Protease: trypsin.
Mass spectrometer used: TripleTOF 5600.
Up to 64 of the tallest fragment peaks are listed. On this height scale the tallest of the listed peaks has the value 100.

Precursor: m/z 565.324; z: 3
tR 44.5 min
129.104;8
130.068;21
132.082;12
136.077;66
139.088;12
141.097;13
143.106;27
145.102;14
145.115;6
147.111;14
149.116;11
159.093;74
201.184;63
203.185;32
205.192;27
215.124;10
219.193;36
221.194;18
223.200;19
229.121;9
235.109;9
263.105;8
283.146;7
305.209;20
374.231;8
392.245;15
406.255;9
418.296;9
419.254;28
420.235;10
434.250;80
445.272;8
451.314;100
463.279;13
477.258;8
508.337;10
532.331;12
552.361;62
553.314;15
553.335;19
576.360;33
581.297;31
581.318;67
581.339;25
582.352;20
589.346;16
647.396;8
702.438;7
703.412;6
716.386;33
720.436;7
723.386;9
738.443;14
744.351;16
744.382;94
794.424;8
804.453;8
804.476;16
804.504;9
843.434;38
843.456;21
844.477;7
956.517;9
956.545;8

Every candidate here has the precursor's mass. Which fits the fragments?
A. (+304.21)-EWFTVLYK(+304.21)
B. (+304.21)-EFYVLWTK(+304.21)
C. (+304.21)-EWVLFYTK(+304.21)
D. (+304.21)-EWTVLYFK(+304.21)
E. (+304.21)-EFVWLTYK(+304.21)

B
How many b and y ions does each candidate match? 2 for A, 8 for B, 3 for C, 2 for D and 3 for E.

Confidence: 99%
Explained peaks: immonium Y (136.08) | immonium W (159.09) | cleaved tag (305.21) | a1 (406.26) | b1 (434.25) | y1 (451.31) | y2 (552.36) | b2 (581.32) | a3 (716.39) | y3-H2O (720.44) | y3 (738.44) | b3 (744.38) | b4 (843.46) | b5 (956.55)